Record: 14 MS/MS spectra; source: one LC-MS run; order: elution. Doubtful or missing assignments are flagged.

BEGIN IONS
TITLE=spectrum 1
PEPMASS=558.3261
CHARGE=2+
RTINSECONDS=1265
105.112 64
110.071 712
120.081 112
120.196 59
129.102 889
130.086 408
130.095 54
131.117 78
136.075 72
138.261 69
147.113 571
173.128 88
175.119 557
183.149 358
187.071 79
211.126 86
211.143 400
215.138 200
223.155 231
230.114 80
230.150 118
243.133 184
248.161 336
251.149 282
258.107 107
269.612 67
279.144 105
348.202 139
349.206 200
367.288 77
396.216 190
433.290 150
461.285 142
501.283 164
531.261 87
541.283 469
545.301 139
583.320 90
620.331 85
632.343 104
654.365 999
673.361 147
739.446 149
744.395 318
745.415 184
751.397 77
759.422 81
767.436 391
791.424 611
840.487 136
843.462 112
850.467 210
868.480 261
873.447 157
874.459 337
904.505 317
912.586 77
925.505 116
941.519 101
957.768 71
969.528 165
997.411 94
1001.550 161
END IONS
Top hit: IPIHITQHR with an M+1 precursor - 90%
Fragment assignments:
110.07	imm(H)
175.12	y1
183.15	a2
211.14	b2
348.20	PIH internal
396.22	y6++
433.29	a4
461.29	b4
501.28	y8++
541.28	y4
654.37	y5
791.42	y6
904.51	y7
1001.55	y8

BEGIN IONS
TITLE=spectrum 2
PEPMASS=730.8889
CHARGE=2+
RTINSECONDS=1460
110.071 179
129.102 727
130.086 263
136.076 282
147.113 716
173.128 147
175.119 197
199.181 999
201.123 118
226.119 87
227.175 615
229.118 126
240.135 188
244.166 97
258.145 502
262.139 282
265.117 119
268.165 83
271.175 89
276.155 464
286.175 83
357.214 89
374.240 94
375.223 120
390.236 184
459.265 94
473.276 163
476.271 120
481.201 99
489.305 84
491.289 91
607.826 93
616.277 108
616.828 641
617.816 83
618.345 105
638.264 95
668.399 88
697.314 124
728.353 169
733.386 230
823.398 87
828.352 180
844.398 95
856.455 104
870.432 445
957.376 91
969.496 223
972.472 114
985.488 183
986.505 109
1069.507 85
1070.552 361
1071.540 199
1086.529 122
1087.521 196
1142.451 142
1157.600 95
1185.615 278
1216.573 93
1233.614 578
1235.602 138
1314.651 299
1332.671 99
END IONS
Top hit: IIYTVHDEVKDK with an M+1 precursor - 90%
Fragment assignments:
110.07	imm(H)
129.10	y1-H2O
130.09	y1-NH3
136.08	imm(Y)
147.11	y1
173.13	TV-CO internal
199.18	a2
201.12	TV internal
227.18	b2
229.12	EV internal
262.14	y2
265.12	YT internal
357.21	EVK internal
390.24	b3
473.28	b4-H2O
481.20	VHDE internal
489.31	y4
491.29	b4
618.35	y5
733.39	y6
870.43	y7
969.50	y8
1070.55	b9
1216.57	y10-NH3
1233.61	y10

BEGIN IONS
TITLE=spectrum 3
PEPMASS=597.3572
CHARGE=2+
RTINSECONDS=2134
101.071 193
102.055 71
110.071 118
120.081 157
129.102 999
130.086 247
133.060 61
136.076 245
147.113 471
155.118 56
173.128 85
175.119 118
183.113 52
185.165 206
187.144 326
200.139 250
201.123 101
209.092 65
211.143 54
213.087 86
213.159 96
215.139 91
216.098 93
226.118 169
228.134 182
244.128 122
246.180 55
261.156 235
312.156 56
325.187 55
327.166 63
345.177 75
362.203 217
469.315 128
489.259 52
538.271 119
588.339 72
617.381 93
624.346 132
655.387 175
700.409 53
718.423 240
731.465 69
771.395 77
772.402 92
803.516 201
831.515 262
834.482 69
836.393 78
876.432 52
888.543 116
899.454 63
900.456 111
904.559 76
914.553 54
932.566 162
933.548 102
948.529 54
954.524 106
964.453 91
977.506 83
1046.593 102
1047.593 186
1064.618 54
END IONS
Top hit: RLIFSTITNK with an M+1 precursor - 99%
Fragment assignments:
120.08	imm(F)
129.10	y1-H2O
130.09	y1-NH3
147.11	y1
244.13	y2-NH3
261.16	y2
345.18	y3-NH3
362.20	y3
588.34	precursor-NH3++
617.38	b5
700.41	b6-H2O
718.42	b6
803.52	a7
831.52	b7
904.56	a8
914.55	b8-H2O
932.57	b8
1046.59	b9
1047.59	b9 13C

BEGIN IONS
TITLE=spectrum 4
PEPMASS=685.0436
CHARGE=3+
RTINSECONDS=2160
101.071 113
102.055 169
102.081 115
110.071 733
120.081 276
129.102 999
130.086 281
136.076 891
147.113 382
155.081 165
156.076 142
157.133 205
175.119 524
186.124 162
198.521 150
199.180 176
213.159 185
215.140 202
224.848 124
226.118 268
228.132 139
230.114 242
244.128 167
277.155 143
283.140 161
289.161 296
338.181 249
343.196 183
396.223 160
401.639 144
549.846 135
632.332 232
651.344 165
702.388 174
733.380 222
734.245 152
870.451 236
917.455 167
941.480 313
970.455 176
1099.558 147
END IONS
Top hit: KDVIVAKDEIAHTLTENR with an M+1 precursor - 90%
Fragment assignments:
102.06	imm(E)
110.07	imm(H)
175.12	y1
226.12	b2-H2O
244.13	b2
289.16	y2
343.20	b3
632.33	y5
702.39	b13-NH3++
733.38	y6
870.45	y7
941.48	y8

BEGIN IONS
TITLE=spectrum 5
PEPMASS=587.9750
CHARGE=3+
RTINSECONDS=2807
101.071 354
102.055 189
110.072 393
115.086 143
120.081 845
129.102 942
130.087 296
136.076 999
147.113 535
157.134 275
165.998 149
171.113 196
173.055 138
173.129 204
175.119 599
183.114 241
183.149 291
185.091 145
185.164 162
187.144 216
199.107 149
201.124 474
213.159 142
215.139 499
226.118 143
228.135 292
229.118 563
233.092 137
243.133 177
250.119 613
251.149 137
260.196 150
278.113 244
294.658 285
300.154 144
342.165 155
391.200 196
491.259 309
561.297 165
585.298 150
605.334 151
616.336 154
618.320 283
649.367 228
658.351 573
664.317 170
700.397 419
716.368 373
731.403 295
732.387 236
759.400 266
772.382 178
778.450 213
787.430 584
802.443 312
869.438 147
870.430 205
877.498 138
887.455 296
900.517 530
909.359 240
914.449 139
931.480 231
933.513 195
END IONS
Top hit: GPHFPQPLQTPSDLAR with an M+1 precursor - 90%
Fragment assignments:
101.07	imm(Q)
110.07	imm(H)
120.08	imm(F)
175.12	y1
561.30	y5
658.35	y6
664.32	b6
759.40	y7
869.44	y8-H2O
870.43	y8-NH3
887.46	y8

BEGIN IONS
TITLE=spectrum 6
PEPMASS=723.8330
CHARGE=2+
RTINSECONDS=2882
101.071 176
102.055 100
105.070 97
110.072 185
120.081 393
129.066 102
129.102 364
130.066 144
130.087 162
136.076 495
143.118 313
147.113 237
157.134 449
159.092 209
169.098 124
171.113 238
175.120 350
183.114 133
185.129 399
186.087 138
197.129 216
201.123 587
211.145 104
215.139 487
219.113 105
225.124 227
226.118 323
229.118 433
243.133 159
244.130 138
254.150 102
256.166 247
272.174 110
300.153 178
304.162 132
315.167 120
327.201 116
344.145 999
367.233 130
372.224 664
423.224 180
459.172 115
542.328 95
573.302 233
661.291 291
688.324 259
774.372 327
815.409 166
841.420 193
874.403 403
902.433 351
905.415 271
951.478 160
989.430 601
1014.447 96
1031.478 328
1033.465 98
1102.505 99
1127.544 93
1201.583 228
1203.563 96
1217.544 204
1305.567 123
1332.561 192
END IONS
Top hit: IDDIDWDSNPQK with an M+1 precursor - 99%
Fragment assignments:
101.07	imm(Q)
129.10	y1-H2O
130.09	y1-NH3
147.11	y1
159.09	imm(W)
201.12	a2
229.12	b2
344.15	b3
372.22	y3
459.17	DDID internal
573.30	y5
688.32	y6
874.40	y7
989.43	y8
1102.51	y9
1217.54	y10
1332.56	y11

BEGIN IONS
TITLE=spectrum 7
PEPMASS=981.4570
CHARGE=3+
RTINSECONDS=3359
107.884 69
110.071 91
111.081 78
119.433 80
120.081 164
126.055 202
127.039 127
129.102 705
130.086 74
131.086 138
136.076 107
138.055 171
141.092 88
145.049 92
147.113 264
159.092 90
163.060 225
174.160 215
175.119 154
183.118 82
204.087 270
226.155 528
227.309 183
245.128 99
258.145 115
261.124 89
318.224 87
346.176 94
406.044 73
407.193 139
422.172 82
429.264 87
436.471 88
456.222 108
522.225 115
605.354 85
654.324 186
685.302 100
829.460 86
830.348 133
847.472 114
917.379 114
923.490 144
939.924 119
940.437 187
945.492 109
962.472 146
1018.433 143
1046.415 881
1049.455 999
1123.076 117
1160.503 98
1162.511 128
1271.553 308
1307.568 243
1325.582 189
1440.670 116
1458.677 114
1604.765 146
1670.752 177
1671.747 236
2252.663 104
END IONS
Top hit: RPSDNEMSEPKPFTYLPQEFDEER with an M+1 precursor - 90%
Fragment assignments:
120.08	imm(F)
136.08	imm(Y)
175.12	y1
346.18	PFT internal
456.22	b4
830.35	b7
917.38	b8
1046.42	b9
1049.46	y8
1271.55	b11
1307.57	y10-H2O
1325.58	y10
1670.75	y13
1671.75	y13 13C

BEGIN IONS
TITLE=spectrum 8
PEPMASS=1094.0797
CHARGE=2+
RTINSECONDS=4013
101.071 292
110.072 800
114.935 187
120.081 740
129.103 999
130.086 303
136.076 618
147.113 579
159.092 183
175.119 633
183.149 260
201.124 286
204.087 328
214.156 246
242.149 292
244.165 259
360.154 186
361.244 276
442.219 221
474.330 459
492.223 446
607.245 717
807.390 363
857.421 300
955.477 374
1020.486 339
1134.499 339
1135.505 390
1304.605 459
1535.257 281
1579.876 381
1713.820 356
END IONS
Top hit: RYGDDLGLEDAVHTAVLTLK with an M+1 precursor - 90%
Fragment assignments:
110.07	imm(H)
129.10	y1-H2O
130.09	y1-NH3
136.08	imm(Y)
147.11	y1
361.24	y3
474.33	y4
492.22	b4
607.25	b5
807.39	b15++
955.48	b18-NH3++
1134.50	b10
1135.51	b10 13C
1304.61	b12
1579.88	y15

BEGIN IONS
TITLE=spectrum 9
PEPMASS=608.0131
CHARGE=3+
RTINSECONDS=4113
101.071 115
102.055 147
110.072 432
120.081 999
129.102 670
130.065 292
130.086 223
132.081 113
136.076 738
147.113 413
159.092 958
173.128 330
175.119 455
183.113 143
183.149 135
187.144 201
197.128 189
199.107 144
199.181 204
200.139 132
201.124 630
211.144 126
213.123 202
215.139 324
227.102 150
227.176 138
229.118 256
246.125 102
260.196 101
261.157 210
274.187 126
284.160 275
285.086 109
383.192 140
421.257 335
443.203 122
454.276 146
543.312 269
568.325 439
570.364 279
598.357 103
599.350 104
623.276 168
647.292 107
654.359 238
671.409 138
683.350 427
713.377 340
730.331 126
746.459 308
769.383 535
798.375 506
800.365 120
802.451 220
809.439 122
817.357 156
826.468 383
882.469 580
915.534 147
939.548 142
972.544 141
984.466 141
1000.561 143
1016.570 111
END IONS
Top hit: DLKLENLLLDAEGHIK with an M+1 precursor - 99%
Fragment assignments:
102.06	imm(E)
110.07	imm(H)
129.10	y1-H2O
130.09	y1-NH3
147.11	y1
201.12	a2
229.12	b2
260.20	y2
454.28	y4
654.36	y6
713.38	b6
769.38	y7
809.44	b7-NH3
826.47	b7
882.47	y8
939.55	b8

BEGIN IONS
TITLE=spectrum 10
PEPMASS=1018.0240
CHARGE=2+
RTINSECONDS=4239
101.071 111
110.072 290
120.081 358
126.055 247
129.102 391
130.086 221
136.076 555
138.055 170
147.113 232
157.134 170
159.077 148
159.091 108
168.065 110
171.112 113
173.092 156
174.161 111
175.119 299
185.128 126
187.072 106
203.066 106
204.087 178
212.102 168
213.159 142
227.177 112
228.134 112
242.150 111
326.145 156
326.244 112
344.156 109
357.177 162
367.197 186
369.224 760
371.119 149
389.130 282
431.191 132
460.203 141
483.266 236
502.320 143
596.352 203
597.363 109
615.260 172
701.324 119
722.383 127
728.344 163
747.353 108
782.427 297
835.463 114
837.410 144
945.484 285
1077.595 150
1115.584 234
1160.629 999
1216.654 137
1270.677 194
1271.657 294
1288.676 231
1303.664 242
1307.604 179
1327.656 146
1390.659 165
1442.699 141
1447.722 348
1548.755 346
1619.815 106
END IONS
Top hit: AGGSAASMLQPLLDNQIGYK with an M+1 precursor - 90%
Fragment assignments:
101.07	a2
129.10	y1-H2O
130.09	y1-NH3
136.08	imm(Y)
147.11	y1
326.15	b5-H2O
344.16	b5
367.20	y3
615.26	b8-H2O
722.38	y6
728.34	b9-H2O
837.41	y7
1160.63	y10
1270.68	y11-H2O
1271.66	y11-NH3

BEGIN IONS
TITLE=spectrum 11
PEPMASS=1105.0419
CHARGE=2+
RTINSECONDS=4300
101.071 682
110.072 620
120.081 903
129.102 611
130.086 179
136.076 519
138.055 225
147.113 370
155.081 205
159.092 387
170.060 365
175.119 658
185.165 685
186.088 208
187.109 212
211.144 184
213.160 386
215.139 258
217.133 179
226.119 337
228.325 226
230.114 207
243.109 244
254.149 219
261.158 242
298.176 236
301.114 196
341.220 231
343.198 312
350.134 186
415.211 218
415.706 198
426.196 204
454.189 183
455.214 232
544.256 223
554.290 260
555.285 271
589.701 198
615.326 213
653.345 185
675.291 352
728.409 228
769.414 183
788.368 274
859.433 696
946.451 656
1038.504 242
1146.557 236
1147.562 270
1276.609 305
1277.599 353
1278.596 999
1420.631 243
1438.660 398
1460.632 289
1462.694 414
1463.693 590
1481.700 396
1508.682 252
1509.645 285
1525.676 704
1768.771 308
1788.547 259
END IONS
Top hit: VIQGDGISYESLSAIMEHMK with an M+1 precursor - 99%
Fragment assignments:
101.07	imm(Q)
110.07	imm(H)
129.10	y1-H2O
130.09	y1-NH3
136.08	imm(Y)
147.11	y1
185.17	a2
213.16	b2
301.11	QGD internal
341.22	b3
415.21	y3
544.26	y4
675.29	y5
788.37	y6
859.43	y7
946.45	y8
1146.56	y10
1147.56	y10 13C
1438.66	y12
1508.68	y13-NH3
1525.68	y13

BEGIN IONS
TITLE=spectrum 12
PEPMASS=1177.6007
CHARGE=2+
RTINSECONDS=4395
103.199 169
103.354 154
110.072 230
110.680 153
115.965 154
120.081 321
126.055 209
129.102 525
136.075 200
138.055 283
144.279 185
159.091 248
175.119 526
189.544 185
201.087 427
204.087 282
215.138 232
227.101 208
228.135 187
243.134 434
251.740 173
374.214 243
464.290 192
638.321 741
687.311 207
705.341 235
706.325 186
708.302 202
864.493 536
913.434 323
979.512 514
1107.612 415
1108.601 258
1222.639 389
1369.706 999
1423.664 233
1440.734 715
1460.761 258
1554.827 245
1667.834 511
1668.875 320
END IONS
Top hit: AELEGWNLAFDKDLITYQAR with an M+1 precursor - 99%
Fragment assignments:
120.08	imm(F)
136.08	imm(Y)
159.09	imm(W)
175.12	y1
201.09	b2
215.14	IT internal
228.14	NL internal
243.13	EL internal
374.21	y3
638.32	y5
864.49	y7
913.43	b8
979.51	y8
1107.61	y9
1222.64	y10
1369.71	y11
1440.73	y12

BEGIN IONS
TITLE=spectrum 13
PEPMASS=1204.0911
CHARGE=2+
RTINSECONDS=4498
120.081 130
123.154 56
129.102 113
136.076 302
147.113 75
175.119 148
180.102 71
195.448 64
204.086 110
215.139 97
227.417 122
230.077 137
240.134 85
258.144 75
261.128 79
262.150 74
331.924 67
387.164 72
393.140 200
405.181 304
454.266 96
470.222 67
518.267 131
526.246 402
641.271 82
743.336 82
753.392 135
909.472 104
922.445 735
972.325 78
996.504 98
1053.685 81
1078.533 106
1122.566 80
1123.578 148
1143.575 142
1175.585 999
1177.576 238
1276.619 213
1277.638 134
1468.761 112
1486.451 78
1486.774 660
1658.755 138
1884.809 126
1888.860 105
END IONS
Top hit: GSLM[Oxidation]ITEGDPLTPGVPAIDGMYR with an M+1 precursor - 99%
Fragment assignments:
136.08	imm(Y)
175.12	y1
215.14	IT internal
240.13	b3-H2O
258.14	b3
261.13	LM[Oxidation] internal
387.16	b4-H2O
405.18	b4
454.27	b5-CH4SO
518.27	b5
526.25	y4
641.27	y5
922.45	y8
1078.53	y10
1122.57	y21-H2O++
1175.59	y11
1276.62	y12
1468.76	y14-H2O
1486.77	y14

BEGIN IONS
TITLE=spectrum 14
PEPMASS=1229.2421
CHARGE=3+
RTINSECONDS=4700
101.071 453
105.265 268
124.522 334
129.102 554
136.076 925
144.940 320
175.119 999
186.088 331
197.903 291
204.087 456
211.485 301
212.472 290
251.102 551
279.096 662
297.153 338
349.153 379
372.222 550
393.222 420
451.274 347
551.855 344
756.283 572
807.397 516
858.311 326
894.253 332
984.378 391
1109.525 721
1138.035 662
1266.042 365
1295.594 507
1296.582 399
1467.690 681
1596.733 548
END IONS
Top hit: DYYGQEEVAGVSIPAAEHSTITAWTQSGEVDAFR with an M+1 precursor - 60%
Fragment assignments:
101.07	imm(Q)
136.08	imm(Y)
175.12	y1
186.09	GQ internal
251.10	a2
279.10	b2
393.22	y3
756.28	b6
984.38	b8
1109.53	y10
1295.59	y11
1467.69	y13

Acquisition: The analysed material came from Halichondria panicea. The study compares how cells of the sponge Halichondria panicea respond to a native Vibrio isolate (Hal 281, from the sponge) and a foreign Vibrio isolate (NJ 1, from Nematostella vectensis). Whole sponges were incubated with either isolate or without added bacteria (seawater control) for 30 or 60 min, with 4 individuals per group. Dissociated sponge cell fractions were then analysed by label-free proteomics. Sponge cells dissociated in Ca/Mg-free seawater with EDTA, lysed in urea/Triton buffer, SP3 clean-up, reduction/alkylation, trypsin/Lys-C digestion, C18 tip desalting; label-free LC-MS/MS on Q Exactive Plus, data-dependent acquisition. Recorded for this sample: material: dissociated sponge cells. Protease used: trypsin. Measured on Q Exactive Plus (HCD).